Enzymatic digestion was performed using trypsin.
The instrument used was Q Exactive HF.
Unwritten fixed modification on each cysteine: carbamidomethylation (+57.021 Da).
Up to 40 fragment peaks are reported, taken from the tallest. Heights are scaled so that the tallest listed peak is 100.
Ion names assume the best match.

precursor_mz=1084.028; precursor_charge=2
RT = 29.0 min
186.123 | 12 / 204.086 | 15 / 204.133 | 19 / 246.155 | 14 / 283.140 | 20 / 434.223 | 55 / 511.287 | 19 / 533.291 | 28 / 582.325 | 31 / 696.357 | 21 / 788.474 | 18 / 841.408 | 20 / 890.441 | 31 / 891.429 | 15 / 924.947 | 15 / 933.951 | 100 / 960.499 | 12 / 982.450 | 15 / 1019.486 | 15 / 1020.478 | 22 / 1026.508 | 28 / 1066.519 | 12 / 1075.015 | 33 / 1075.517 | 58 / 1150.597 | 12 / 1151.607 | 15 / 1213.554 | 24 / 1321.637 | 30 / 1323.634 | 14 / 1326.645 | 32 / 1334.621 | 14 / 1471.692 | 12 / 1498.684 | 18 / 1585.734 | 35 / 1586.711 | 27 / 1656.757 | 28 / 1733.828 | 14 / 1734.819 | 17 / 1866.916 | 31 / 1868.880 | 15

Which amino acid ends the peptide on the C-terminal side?
Residue: lysine (K).

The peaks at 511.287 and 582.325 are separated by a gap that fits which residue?
The match is alanine (A): gap 71.038, residue mass 71.037.

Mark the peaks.
y2-H2O (186.12), y2 (204.13), b3-H2O (283.14), y4 (434.22), b5 (511.29), y5 (533.29), b6 (582.33), y6 (696.36), b9 (841.41), y8 (890.44), y18-H2O 2+ (924.95), y18 2+ (933.95), b19 2+ (982.45), y9 (1019.49), y20 2+ (1026.51), prec-H2O 2+ (1075.02), prec-NH3 2+ (1075.52), y11 (1213.55), y12 (1326.65), b14 (1334.62), b15 (1471.69), y14 (1498.68), y15 (1585.73), y16 (1656.76), b17 (1733.83), b17 M+1 (1734.82), y18 (1866.92)

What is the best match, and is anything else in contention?
#1 DGKPLASGDLGHEGHYVTEGK, probability 0.99

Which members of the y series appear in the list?
y2, y4, y5, y6, y8, y9, y11, y12, y14, y15, y16, y18 and y20.

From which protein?
Moesin/ezrin/radixin homolog 1 (A0A7M7LKP3), residues 978 to 998 (not unique: other genes encoding it, 5).

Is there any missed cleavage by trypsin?
No.